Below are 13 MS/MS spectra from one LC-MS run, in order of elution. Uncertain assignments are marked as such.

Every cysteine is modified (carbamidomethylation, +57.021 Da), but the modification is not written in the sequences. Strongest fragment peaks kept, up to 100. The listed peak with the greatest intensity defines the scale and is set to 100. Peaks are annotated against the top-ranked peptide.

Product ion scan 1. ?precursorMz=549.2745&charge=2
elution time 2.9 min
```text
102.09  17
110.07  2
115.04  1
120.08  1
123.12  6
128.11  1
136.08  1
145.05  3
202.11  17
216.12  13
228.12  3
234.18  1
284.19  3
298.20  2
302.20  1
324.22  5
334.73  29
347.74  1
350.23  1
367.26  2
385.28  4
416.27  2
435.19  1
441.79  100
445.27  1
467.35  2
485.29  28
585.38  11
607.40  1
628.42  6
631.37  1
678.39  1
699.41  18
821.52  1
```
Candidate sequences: none found
Observed mass: 1096.534 Da

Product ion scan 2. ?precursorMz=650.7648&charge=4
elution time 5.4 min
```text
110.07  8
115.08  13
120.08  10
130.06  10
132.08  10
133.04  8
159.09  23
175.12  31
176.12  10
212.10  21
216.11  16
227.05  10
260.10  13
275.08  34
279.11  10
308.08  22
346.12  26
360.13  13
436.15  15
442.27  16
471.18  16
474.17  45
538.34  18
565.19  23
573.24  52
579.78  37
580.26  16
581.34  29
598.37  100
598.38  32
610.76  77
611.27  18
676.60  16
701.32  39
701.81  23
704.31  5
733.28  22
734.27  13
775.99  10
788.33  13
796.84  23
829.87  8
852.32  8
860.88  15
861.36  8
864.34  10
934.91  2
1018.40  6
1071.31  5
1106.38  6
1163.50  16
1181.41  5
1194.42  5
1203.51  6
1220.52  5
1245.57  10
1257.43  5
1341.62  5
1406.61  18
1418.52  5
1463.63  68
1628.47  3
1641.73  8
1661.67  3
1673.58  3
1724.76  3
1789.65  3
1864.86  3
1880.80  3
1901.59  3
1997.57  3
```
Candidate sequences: unknown
Observed mass: 2599.030 Da

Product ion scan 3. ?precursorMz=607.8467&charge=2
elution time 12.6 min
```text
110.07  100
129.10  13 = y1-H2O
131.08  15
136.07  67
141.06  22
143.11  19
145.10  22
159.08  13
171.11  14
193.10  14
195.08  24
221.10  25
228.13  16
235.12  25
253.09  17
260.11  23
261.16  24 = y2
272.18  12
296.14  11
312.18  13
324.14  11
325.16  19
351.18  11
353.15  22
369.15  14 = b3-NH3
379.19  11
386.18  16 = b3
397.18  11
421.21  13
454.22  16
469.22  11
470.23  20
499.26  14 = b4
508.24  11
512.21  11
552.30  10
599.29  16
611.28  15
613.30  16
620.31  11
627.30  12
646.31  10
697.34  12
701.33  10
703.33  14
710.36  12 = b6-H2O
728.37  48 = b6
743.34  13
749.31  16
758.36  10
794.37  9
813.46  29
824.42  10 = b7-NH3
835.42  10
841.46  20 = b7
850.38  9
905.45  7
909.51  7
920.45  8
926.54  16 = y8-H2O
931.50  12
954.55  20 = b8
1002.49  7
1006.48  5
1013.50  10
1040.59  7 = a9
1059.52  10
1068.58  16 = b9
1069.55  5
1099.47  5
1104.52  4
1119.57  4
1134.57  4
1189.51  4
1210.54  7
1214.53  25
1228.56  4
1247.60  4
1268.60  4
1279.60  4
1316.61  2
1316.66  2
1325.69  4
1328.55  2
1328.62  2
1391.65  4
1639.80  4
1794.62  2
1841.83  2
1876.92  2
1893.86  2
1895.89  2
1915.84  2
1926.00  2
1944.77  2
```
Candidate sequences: {"NRDITQLLNK": 0.65, "something unlisted": 0.35}
Observed mass: 1213.679 Da

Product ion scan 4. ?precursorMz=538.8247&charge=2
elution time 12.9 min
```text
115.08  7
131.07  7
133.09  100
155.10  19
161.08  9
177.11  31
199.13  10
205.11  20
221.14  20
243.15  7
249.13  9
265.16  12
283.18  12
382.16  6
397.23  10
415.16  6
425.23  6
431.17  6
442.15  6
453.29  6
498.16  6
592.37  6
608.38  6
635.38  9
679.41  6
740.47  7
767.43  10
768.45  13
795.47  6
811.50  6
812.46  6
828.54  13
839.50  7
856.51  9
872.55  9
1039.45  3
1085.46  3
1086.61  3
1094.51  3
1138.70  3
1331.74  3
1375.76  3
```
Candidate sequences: unknown
Observed mass: 1075.635 Da

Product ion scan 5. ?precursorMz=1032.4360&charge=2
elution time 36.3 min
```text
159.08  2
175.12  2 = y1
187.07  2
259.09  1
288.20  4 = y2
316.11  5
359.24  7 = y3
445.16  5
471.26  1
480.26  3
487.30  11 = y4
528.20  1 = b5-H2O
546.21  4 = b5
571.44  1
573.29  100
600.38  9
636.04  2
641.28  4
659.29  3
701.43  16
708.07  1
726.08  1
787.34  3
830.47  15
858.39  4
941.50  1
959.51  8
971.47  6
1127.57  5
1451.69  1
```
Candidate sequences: {"ETEGES(ph)EM(ox)RERM(ox)QALR": 0.70, "ET(ph)EGESEM(ox)RERM(ox)QALR": 0.05, "something unlisted": 0.25}
Observed mass: 2062.857 Da

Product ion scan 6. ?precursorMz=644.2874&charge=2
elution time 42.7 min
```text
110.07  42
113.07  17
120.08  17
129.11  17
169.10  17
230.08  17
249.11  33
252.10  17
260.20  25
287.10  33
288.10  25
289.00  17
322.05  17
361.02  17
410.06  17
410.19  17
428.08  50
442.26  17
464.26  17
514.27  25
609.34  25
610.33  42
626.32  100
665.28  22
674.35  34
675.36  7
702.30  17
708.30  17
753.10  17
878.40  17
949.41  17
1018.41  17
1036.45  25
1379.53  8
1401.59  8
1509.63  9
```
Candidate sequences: unidentified
Observed mass: 1286.560 Da

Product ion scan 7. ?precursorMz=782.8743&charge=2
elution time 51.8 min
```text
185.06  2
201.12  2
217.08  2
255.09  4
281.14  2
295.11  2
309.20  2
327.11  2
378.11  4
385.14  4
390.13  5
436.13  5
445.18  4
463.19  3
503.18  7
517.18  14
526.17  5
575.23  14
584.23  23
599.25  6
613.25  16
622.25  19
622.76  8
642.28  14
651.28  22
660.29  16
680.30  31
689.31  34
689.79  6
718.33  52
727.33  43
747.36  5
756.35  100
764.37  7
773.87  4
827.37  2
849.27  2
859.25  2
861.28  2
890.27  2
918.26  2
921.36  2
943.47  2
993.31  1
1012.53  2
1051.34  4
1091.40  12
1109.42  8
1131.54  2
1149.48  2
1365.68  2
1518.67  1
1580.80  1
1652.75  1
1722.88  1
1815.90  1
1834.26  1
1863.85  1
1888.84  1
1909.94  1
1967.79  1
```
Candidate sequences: not identified
Observed mass: 1563.734 Da

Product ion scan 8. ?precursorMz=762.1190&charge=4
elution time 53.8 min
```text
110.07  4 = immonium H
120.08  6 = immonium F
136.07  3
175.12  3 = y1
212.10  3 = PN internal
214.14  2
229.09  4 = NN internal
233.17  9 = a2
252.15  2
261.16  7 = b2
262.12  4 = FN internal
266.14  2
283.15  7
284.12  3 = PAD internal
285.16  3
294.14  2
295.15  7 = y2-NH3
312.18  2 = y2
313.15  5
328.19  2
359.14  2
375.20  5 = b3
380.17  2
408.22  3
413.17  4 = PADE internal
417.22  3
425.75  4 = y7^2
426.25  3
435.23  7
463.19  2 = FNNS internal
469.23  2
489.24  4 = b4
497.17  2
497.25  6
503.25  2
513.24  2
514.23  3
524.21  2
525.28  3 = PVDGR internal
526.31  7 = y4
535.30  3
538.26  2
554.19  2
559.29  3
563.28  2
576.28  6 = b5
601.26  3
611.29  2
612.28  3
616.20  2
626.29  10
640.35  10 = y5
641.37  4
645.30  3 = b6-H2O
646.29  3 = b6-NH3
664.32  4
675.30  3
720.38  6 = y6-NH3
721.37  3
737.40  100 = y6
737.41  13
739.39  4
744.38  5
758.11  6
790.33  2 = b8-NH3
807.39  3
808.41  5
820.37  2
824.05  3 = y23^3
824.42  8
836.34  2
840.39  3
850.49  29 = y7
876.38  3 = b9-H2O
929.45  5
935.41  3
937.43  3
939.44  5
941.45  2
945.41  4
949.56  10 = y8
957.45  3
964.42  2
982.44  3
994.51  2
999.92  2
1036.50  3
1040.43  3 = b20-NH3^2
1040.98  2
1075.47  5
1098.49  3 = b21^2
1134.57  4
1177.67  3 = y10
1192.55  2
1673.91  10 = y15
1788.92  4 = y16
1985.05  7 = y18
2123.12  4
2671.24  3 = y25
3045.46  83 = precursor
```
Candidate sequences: {"IFNNSSGSSS(ph)PVDGRPADEVVLPNTLHR": 0.60, "IFNNSSGSS(ph)SPVDGRPADEVVLPNTLHR": 0.15, "IFNNSSGS(ph)SSPVDGRPADEVVLPNTLHR": 0.10, "IFNNSS(ph)GSSSPVDGRPADEVVLPNTLHR": 0.10}
Observed mass: 3044.447 Da

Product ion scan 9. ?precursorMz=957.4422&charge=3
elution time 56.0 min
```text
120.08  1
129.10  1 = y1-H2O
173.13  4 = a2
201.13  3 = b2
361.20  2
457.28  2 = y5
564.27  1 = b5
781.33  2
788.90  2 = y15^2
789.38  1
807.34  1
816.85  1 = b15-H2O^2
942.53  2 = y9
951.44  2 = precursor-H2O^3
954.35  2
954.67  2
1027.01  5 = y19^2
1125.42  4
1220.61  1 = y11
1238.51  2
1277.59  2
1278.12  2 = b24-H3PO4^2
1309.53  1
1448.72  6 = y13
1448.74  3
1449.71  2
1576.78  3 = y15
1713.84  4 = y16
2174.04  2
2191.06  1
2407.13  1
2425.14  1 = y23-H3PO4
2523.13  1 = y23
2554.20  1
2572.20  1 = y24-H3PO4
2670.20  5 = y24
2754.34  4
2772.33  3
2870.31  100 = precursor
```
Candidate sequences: {"TVFSESS(ph)PELHGAPMYDSERIPAAAK": 0.70, "TVFSES(ph)SPELHGAPMYDSERIPAAAK": 0.15, "something unlisted": 0.15}
Observed mass: 2869.305 Da

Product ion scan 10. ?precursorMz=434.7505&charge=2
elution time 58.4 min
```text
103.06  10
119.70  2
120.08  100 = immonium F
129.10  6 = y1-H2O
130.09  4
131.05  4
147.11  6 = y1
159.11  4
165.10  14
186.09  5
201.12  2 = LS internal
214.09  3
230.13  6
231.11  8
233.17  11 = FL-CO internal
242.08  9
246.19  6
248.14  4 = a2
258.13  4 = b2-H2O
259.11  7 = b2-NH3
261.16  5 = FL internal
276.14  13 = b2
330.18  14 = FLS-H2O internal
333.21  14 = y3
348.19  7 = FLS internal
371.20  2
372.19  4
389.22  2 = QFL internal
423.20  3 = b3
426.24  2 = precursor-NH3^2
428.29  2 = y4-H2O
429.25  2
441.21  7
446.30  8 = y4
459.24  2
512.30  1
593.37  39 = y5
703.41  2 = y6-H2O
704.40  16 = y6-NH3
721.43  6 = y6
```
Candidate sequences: {"FQFLSVK": 0.85, "something unlisted": 0.15}
Chemical formula: C43H65N9O10
Precursor error: +1.2 ppm
Observed mass: 867.486 Da

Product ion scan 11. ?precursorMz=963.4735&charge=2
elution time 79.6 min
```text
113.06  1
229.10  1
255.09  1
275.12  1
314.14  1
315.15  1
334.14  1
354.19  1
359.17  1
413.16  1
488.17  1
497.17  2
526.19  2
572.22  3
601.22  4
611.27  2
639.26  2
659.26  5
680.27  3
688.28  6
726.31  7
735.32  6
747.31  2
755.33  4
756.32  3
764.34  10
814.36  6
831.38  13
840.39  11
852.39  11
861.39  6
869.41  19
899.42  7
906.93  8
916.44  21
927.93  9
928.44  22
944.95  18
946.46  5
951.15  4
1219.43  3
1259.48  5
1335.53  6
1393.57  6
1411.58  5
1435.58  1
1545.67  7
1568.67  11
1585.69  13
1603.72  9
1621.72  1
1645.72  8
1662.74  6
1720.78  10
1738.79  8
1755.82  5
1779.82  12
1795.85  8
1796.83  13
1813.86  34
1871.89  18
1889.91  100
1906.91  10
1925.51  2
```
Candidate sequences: no confident match
Observed mass: 1924.932 Da

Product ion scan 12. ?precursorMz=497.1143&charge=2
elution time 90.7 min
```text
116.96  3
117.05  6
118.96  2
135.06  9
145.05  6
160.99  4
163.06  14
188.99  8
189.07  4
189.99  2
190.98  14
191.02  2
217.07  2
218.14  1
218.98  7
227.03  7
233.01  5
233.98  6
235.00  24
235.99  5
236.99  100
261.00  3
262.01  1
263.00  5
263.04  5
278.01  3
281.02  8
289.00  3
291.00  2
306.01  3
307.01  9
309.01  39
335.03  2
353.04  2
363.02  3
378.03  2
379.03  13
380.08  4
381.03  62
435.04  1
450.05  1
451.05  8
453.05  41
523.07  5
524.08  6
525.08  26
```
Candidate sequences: no peptide assigned
Observed mass: 992.214 Da

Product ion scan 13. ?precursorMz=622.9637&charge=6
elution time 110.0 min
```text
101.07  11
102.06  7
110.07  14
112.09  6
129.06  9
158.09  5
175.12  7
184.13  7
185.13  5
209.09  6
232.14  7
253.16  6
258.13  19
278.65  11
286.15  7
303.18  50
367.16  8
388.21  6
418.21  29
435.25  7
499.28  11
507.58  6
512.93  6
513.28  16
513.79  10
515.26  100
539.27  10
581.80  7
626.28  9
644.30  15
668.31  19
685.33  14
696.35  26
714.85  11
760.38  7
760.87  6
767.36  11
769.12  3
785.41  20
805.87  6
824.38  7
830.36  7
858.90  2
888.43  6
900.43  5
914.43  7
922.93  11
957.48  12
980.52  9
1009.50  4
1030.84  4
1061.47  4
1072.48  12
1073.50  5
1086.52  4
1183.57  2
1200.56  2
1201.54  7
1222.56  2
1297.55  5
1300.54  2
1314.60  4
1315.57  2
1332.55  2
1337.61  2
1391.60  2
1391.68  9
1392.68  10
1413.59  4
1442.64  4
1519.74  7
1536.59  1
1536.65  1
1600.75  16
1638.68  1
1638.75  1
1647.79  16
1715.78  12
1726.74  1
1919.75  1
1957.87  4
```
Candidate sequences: no confident match
Observed mass: 3731.739 Da

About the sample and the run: Embryos from imbibed half-grains were extracted in 8 M urea, digested with Lys-C and trypsin, and SDB-XC desalted. Phosphopeptides were enriched by HAMMOC titania tips and analysed by LC-MS/MS on a TripleTOF 5600. Experimental condition: organism: Hordeum vulgare; strain: Golden Promise; material: embryo; extract: phosphopeptide enrichment (HAMMOC, titania). Proteins were subjected to digestion with trypsin. Analysis was carried out on TripleTOF 5600.